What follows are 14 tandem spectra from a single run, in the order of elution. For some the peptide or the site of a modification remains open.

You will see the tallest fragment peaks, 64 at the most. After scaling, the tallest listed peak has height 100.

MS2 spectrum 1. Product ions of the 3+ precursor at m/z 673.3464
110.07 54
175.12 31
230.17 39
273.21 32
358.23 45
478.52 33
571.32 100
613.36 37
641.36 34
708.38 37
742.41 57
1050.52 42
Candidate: [TMT6plex]-AGPWTPEAAAEHPEAVR
Chance of being right: 0.90
PTMs: a TMT 6/10/11-plex tag on the N-terminus
Error: -2.3 ppm
Taxon: Danio rerio
Observed mass: 2017.017 Da
Residues whose order the peaks leave open: A1-G2, P3-W4, P6-E7, A8-E11, P13-V16
Peak labels:
| m/z | ion |
|---|---|
| 110.07 | immonium H |
| 175.12 | y1 |
| 230.17 | tag ion |
| 273.21 | a1 |
| 358.23 | b2 |
| 571.32 | y5 |
| 613.36 | a4 |
| 641.36 | b4 |
| 708.38 | y6 |
| 742.41 | b5 |
| 1050.52 | y10 |

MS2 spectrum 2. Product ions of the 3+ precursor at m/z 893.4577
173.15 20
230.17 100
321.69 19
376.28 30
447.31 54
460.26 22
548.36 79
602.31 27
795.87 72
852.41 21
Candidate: [TMT6plex]-ETTERLEDEEEINAELTAK[TMT6plex]
Chance of being right: 0.90
PTMs: a TMT 6/10/11-plex tag on the N-terminus and a TMT 6/10/11-plex tag on K19
Error: -7.0 ppm
Observed mass: 2677.351 Da
Residues whose order the peaks leave open: E1-T2, T3-D8, N13-L16
Peak labels:
| m/z | ion |
|---|---|
| 230.17 | tag ion |
| 376.28 | y1 |
| 447.31 | y2 |
| 460.26 | b2 |
| 548.36 | y3 |
| 602.31 | b8++ |
| 795.87 | b11++ |
| 852.41 | b12++ |

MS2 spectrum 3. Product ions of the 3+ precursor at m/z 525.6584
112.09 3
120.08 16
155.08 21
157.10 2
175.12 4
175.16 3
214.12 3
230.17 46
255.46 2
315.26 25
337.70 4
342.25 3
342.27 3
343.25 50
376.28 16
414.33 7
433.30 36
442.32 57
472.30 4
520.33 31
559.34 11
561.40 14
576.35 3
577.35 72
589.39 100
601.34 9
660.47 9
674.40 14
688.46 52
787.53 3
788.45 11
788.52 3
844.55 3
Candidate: [TMT6plex]-IVFVVGGPGSGK[TMT6plex]
Chance of being right: 0.99
PTMs: a TMT 6/10/11-plex tag on the N-terminus and a TMT 6/10/11-plex tag on K12
Error: -4.1 ppm
Taxon: Danio rerio
Observed mass: 1573.953 Da
Residues whose order the peaks leave open: none
Peak labels:
| m/z | ion |
|---|---|
| 120.08 | immonium F |
| 155.08 | internal GP |
| 157.10 | internal VG |
| 214.12 | internal VGG |
| 230.17 | tag ion |
| 315.26 | a1 |
| 337.70 | y5++ |
| 343.25 | b1 |
| 376.28 | y1 |
| 414.33 | a2 |
| 433.30 | y2 |
| 442.32 | b2 |
| 520.33 | y3 |
| 559.34 | y4-H2O |
| 561.40 | a3 |
| 577.35 | y4 |
| 589.39 | b3 |
| 660.47 | a4 |
| 674.40 | y5 |
| 688.46 | b4 |
| 787.53 | b5 |
| 788.45 | y7 |
| 844.55 | b6 |

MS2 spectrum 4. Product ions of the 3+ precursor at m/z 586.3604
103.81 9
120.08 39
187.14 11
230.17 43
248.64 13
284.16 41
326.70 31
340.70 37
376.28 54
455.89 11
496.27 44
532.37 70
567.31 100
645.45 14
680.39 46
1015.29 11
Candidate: [TMT6plex]-EHALLAFTLGVK[TMT6plex]
Chance of being right: 0.99
PTMs: a TMT 6/10/11-plex tag on the N-terminus and a TMT 6/10/11-plex tag on K12
Error: -3.4 ppm
Taxon: Danio rerio
Observed mass: 1756.059 Da
Residues whose order the peaks leave open: E1-H2, L5-T8, G10-V11
Peak labels:
| m/z | ion |
|---|---|
| 120.08 | immonium F |
| 230.17 | tag ion |
| 248.64 | b2++ |
| 284.16 | b3++ |
| 340.70 | b4++ |
| 376.28 | y1 |
| 496.27 | b2 |
| 532.37 | y3 |
| 567.31 | b3 |
| 645.45 | y4 |
| 680.39 | b4 |

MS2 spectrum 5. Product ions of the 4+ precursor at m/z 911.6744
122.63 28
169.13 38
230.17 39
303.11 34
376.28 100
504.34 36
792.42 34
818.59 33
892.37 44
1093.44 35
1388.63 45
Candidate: [TMT6plex]-DSC[Carbamidomethyl]QGDSGGPVVC[Carbamidomethyl]NGELQGIVSWGYGC[Carbamidomethyl]AQK[TMT6plex]
Chance of being right: 0.60
Alternative assignments: other (0.40)
Observed mass: 3642.668 Da
Peak labels:
| m/z | ion |
|---|---|
| 230.17 | tag ion |
| 376.28 | y1 |
| 504.34 | y2 |
| 792.42 | y5 |
| 892.37 | b6 |
| 1093.44 | b9 |
| 1388.63 | b12 |

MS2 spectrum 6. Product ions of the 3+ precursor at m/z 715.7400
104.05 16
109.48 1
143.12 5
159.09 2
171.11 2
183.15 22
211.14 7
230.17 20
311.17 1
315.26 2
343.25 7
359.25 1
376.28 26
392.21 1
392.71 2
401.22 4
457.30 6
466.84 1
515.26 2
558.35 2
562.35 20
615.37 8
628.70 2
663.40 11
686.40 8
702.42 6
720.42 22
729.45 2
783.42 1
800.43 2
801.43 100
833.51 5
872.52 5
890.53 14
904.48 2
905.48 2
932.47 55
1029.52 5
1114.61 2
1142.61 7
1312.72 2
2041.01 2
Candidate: [TMT6plex]-LNTGADMPILGLGTWK[TMT6plex]
Chance of being right: 0.99
PTMs: a TMT 6/10/11-plex tag on the N-terminus and a TMT 6/10/11-plex tag on K16
Error: -4.1 ppm
Taxon: Danio rerio
Observed mass: 2144.198 Da
Residues whose order the peaks leave open: none
Peak labels:
| m/z | ion |
|---|---|
| 104.05 | immonium M |
| 143.12 | internal LG-CO |
| 159.09 | immonium W |
| 171.11 | internal LG |
| 183.15 | internal PI-CO |
| 211.14 | internal PI |
| 230.17 | tag ion |
| 315.26 | a1 |
| 343.25 | b1 |
| 359.25 | y1-NH3 |
| 376.28 | y1 |
| 457.30 | b2 |
| 558.35 | b3 |
| 562.35 | y2 |
| 615.37 | b4 |
| 663.40 | y3 |
| 686.40 | b5 |
| 702.42 | y4-H2O |
| 720.42 | y4 |
| 783.42 | b6-H2O |
| 801.43 | b6 |
| 833.51 | y5 |
| 872.52 | y6-H2O |
| 890.53 | y6 |
| 904.48 | a7 |
| 905.48 | a7 iso1 |
| 932.47 | b7 |
| 1029.52 | b8 |
| 1114.61 | a9 |
| 1142.61 | b9 |
| 1312.72 | b11 |

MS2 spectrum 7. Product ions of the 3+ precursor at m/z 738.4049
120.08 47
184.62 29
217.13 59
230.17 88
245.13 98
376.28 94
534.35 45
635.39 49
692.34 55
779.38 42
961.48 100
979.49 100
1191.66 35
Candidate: [TMT6plex]-EFADSLSIPFLETSAK[TMT6plex]
Chance of being right: 0.90
PTMs: a TMT 6/10/11-plex tag on the N-terminus and a TMT 6/10/11-plex tag on K16
Error: -4.7 ppm
Taxon: Danio rerio
Observed mass: 2212.193 Da
Residues whose order the peaks leave open: E1-D4, L6-S7, I8-E12, S14-A15
Peak labels:
| m/z | ion |
|---|---|
| 120.08 | immonium F |
| 217.13 | internal PF-CO |
| 230.17 | tag ion |
| 245.13 | internal PF |
| 376.28 | y1 |
| 534.35 | y3 |
| 635.39 | y4 |
| 692.34 | b4 |
| 779.38 | b5 |
| 961.48 | b7-H2O |
| 979.49 | b7 |

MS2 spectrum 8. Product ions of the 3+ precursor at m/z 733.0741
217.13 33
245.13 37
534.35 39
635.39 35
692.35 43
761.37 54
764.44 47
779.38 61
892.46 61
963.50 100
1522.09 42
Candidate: [TMT6plex]-EFADSLAIPFLETSAK[TMT6plex]
Chance of being right: 0.90
PTMs: a TMT 6/10/11-plex tag on the N-terminus and a TMT 6/10/11-plex tag on K16
Error: -3.6 ppm
Taxon: Danio rerio
Observed mass: 2196.200 Da
Residues whose order the peaks leave open: E1-D4, I8-L11, S14-K16
Peak labels:
| m/z | ion |
|---|---|
| 217.13 | internal PF-CO |
| 245.13 | internal PF |
| 534.35 | y3 |
| 635.39 | y4 |
| 692.35 | b4 |
| 761.37 | b5-H2O |
| 764.44 | y5 |
| 779.38 | b5 |
| 892.46 | b6 |
| 963.50 | b7 |

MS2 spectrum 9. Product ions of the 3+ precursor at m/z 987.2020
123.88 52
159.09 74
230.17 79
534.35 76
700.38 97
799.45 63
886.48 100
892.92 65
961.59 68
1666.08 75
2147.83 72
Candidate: [TMT6plex]-GAVNEVSWNQVAGWTGLGGSLLGTK[TMT6plex]
Chance of being right: 0.60
Alternative assignments: other (0.40)
Observed mass: 2958.584 Da
Peak labels:
| m/z | ion |
|---|---|
| 159.09 | immonium W |
| 230.17 | tag ion |
| 534.35 | y3 |
| 700.38 | b5 |
| 799.45 | b6 |
| 886.48 | b7 |
| 961.59 | y8 |

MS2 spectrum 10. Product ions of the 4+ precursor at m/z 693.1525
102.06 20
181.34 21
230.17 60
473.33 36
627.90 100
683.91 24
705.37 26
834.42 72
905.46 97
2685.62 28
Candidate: [TMT6plex]-NVFDEAILAALEPPETK[TMT6plex]PK[TMT6plex]
Chance of being right: 0.90
PTMs: a TMT 6/10/11-plex tag on the N-terminus, a TMT 6/10/11-plex tag on K17 and a TMT 6/10/11-plex tag on K19
Error: -4.5 ppm
Taxon: Danio rerio
Observed mass: 2768.581 Da
Residues whose order the peaks leave open: N1-D4, I7-E12, P13-K17, P18-K19
Peak labels:
| m/z | ion |
|---|---|
| 102.06 | immonium E |
| 230.17 | tag ion |
| 473.33 | y2 |
| 627.90 | y7++ |
| 705.37 | b4 |
| 834.42 | b5 |
| 905.46 | b6 |

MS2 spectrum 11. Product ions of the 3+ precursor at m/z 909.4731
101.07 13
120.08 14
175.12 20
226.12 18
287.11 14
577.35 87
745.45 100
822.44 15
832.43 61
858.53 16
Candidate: [TMT6plex]-ISFPAIQAAPSFSNSFPQIFGDR
Chance of being right: 0.60
Alternative assignments: other (0.40)
Observed mass: 2725.397 Da
Peak labels:
| m/z | ion |
|---|---|
| 101.07 | immonium Q |
| 120.08 | immonium F |
| 175.12 | y1 |
| 226.12 | internal PQ |
| 577.35 | b3 |
| 745.45 | b5 |
| 832.43 | y7 |
| 858.53 | b6 |

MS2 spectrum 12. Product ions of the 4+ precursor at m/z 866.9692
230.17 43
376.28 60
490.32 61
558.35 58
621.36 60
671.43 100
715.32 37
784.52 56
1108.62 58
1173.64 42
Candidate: [TMT6plex]-VTQILQSPAFK[TMT6plex]DELEGMIQEQMNK[TMT6plex]
Chance of being right: 0.90
PTMs: a TMT 6/10/11-plex tag on the N-terminus, a TMT 6/10/11-plex tag on K11 and a TMT 6/10/11-plex tag on K24
Error: -5.4 ppm
Taxon: Danio rerio
Observed mass: 3463.848 Da
Residues whose order the peaks leave open: V1-Q3, Q6-M17, I18-Q21
Peak labels:
| m/z | ion |
|---|---|
| 230.17 | tag ion |
| 376.28 | y1 |
| 490.32 | y2 |
| 558.35 | b3 |
| 621.36 | y3 |
| 671.43 | b4 |
| 784.52 | b5 |
| 1173.64 | b17++ |

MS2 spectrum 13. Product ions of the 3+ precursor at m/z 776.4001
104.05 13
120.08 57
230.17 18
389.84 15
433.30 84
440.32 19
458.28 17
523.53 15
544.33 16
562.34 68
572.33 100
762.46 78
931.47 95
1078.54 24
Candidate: [TMT6plex]-VENPFDFMENISLEGK[TMT6plex]
Chance of being right: 0.90
PTMs: a TMT 6/10/11-plex tag on the N-terminus and a TMT 6/10/11-plex tag on K16
Error: -5.8 ppm
Observed mass: 2326.178 Da
Residues whose order the peaks leave open: V1-E2, P4-D6, M8-I11, S12-L13, G15-K16
Peak labels:
| m/z | ion |
|---|---|
| 104.05 | immonium M |
| 120.08 | immonium F |
| 230.17 | tag ion |
| 433.30 | y2 |
| 458.28 | b2 |
| 544.33 | a3 |
| 562.34 | y3 |
| 572.33 | b3 |
| 762.46 | y5 |
| 931.47 | b6 |
| 1078.54 | b7 |

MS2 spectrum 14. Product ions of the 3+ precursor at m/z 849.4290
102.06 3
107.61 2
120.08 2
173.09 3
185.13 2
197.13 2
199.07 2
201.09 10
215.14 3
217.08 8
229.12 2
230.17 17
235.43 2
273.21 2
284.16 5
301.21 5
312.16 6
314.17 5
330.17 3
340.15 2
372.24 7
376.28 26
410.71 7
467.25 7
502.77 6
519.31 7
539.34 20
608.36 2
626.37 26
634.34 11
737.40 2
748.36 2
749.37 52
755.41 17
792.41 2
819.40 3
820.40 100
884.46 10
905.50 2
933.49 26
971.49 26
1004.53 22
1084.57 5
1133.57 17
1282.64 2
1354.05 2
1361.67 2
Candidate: [TMT6plex]-AAFDDAIAELDTLSEESYK[TMT6plex]
Chance of being right: 0.99
PTMs: a TMT 6/10/11-plex tag on the N-terminus and a TMT 6/10/11-plex tag on K19
Error: -7.4 ppm
Taxon: Danio rerio
Observed mass: 2545.265 Da
Residues whose order the peaks leave open: L10-D11
Peak labels:
| m/z | ion |
|---|---|
| 102.06 | immonium E |
| 120.08 | immonium F |
| 173.09 | internal AE-CO |
| 185.13 | internal AI |
| 197.13 | internal TL-H2O |
| 199.07 | internal DT-H2O |
| 201.09 | internal AE |
| 215.14 | internal TL |
| 217.08 | internal DT |
| 229.12 | internal LD |
| 230.17 | tag ion |
| 273.21 | a1 |
| 301.21 | b1 |
| 312.16 | internal LDT-H2O |
| 314.17 | internal IAE |
| 330.17 | internal LDT |
| 372.24 | b2 |
| 376.28 | y1 |
| 519.31 | b3 |
| 539.34 | y2 |
| 608.36 | y3-H2O |
| 626.37 | y3 |
| 634.34 | b4 |
| 737.40 | y4-H2O |
| 749.37 | b5 |
| 755.41 | y4 |
| 792.41 | a6 |
| 820.40 | b6 |
| 884.46 | y5 |
| 905.50 | a7 |
| 933.49 | b7 |
| 971.49 | y6 |
| 1004.53 | b8 |
| 1084.57 | y7 |
| 1133.57 | b9 |
| 1282.64 | y9-H2O |
| 1361.67 | b11 |

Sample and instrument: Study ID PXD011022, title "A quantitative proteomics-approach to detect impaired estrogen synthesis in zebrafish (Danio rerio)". The sample was obtained from Danio rerio. Proteins were proteolysed with trypsin. Data were collected on Q Exactive.